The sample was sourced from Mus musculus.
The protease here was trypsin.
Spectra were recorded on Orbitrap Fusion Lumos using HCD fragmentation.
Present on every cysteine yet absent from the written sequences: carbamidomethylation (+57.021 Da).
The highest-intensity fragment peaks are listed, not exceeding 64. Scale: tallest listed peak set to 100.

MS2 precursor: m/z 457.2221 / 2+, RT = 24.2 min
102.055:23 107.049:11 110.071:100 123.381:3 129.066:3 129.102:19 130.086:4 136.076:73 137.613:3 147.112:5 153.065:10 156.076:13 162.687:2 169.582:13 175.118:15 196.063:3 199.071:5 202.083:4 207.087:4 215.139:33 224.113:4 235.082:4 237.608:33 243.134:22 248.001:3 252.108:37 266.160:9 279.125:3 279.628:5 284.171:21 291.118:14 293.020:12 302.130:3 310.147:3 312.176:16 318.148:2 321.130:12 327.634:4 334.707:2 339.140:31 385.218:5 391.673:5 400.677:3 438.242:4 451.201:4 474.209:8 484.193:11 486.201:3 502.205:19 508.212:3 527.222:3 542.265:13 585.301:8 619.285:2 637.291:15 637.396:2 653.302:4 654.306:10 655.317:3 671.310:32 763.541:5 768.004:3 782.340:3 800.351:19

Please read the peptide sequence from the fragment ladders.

Precursor: m/z 457.2221; charge: 2+; neutral mass: 912.430 Da.

y ladder, starting at 19.018 for water plus a proton, read from the C-terminus:
y1 175.118: +156.100 = R
y2 312.176: +137.058 = H
y4 542.265: +230.089 = tentatively E + T, or M + V, order unknown
y5 671.310: +129.045 = E
y6 800.351: +129.041 = E
From: last y ion; to: whole peptide (MH+); difference: 113.09 = L/I

Partial sequence: LEE(230.089 Da)HR. L is written for L/I.

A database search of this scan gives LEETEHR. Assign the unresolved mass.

TE weighs 230.090, for the gap of 230.089.
The whole peptide comes to 912.430 Da, against 912.430 measured.

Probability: 98%
Fragment matches: 175.118 -> y1 +R; 312.176 -> y2 +H; 542.265 -> y4 +TE; 671.310 -> y5 +E; 800.351 -> y6 +E; 400.677 -> y6^2+; 243.134 -> b2 +LE; 653.302 -> y5-H2O; 782.340 -> y6-H2O; 391.673 -> y6-H2O^2+; 215.139 -> a2; 102.055 -> imm. E; 110.071 -> imm. H